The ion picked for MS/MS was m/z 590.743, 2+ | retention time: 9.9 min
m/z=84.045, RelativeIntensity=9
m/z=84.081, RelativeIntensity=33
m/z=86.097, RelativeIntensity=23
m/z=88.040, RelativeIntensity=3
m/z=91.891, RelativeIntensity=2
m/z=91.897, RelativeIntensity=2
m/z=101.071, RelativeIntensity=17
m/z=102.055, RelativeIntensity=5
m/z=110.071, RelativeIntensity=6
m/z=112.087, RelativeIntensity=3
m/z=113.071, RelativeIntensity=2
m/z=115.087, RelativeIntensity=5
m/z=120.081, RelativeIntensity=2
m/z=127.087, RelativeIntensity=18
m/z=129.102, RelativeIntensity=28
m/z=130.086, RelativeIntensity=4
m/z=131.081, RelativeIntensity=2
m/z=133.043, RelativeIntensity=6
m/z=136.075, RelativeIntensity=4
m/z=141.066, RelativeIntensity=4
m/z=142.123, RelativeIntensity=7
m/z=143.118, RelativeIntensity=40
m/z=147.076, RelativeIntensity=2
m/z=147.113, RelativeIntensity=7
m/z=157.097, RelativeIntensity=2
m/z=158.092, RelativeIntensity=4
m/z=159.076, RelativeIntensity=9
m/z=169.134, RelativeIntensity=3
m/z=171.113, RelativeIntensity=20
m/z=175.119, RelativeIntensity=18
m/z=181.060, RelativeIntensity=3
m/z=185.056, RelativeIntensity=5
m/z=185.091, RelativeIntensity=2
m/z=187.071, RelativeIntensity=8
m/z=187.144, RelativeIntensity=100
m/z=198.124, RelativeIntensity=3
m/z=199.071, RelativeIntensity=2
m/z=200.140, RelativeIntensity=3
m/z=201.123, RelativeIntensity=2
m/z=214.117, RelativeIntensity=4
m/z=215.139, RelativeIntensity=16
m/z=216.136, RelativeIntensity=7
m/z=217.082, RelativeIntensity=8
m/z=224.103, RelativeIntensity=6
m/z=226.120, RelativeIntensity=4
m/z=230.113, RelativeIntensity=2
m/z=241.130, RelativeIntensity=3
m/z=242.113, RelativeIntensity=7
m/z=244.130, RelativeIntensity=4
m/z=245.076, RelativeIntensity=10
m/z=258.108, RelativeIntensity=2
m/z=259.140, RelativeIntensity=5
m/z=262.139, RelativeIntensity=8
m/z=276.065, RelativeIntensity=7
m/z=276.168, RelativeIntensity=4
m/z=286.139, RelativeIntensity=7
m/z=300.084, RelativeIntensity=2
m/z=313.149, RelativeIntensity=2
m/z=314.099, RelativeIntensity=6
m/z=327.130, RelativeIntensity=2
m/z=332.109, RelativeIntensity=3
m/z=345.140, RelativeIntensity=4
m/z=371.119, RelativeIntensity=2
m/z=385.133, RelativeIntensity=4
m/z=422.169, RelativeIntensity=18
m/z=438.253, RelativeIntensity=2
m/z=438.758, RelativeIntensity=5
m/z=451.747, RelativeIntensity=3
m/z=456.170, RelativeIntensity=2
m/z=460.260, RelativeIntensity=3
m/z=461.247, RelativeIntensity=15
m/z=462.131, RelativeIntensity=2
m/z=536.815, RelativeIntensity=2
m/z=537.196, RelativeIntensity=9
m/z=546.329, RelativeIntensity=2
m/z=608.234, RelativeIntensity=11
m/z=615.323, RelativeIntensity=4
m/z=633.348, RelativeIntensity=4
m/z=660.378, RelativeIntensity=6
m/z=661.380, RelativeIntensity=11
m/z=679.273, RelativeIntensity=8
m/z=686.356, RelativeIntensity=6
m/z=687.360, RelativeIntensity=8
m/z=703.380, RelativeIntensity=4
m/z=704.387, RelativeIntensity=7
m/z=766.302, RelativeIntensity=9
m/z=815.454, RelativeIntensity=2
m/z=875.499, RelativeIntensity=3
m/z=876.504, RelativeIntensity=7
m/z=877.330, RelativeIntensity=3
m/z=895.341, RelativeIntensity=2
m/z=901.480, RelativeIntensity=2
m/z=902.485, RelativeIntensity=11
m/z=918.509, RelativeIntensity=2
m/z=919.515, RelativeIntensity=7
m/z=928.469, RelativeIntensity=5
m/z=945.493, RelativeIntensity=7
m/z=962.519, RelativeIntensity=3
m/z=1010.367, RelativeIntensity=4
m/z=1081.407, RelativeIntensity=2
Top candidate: VADESAADC(cam)DK 99%
PTMs: carbamidomethylation on C9
Share of listed intensity explained: 35%
Cleavages seen: 10 of 10
Protein match: Albumin (ALB, A0A6I9IHM8)
Location: 78-88
Protein's organism: Vicugna pacos
Precursor neutral mass: 1179.471 Da
Stretches of unproven order: none
Identified fragments: 143.118 [a(2)], 84.081 [imm(K-NH3)], 129.102 [y(1)-H2O], 171.113 [b(2)], 422.169 [y(3)], 608.234 [y(5)], 84.045 [imm(E-H2O)], 537.196 [y(4)], 766.302 [y(7)], 679.273 [y(6)], 262.139 [y(2)], 147.113 [y(1)], 286.139 [b(3)], 314.099 [internal DES-H2O], 133.043 [imm(C(cam))], 102.055 [imm(E)], 1010.367 [y(9)], 130.086 [y(1)-NH3], 244.130 [y(2)-H2O], 345.140 [internal SAAD], 332.109 [internal DES], 88.040 [imm(D)], 877.330 [y(8)-H2O], 462.131 [internal ADC(cam)D], 1081.407 [y(10)], 258.108 [internal AAD], 230.113 [internal SAA], 895.341 [y(8)]

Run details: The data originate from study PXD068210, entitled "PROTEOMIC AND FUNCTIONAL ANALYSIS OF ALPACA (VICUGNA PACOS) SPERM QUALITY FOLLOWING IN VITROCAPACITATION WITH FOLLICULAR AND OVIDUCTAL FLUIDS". The sample was taken from Vicugna pacos. Conditions of this sample: material: follicular fluid; time: preovulatory (7-9 mm follicles). Proteins were digested with trypsin. Fragmentation was carried out by HCD, with Q Exactive as the instrument.